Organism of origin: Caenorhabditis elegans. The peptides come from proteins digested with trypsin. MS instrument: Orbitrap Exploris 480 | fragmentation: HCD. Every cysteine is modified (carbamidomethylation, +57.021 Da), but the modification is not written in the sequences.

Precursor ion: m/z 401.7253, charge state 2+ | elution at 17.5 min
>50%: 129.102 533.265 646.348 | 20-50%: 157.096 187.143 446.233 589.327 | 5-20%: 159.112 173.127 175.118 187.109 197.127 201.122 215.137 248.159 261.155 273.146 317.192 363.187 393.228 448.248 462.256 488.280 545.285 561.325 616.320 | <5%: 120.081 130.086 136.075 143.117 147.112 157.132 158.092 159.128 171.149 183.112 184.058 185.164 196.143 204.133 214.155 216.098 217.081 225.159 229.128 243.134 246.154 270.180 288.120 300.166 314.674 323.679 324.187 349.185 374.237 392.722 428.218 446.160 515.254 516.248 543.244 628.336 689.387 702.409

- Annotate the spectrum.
  y1 +R = 175.12 | y2 +A = 246.15 | y3 +A = 317.19 | y4 +E = 446.23 | y5 +S = 533.27 | y6 +L = 646.35 | y6++ = 323.68 | b2 +GV = 157.10 | b3 +L = 270.18 | y1-NH3 = 158.09 | y2-NH3 = 229.13 | y3-NH3 = 300.17 | y5-H2O = 515.25 | y6-H2O++ = 314.67 | a2 = 129.10 | internal LS-CO = 173.13 | internal LS-H2O = 183.11 | internal LS = 201.12 | internal SE = 217.08 | internal SEA = 288.12

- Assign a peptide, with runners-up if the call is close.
  GVLSEAAR
Chance of being right: 0.99

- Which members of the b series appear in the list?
  b2 and b3.

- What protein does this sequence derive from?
  Condensin complex subunit 1 (dpy-28, Q9U2M1), residues 1237 to 1244.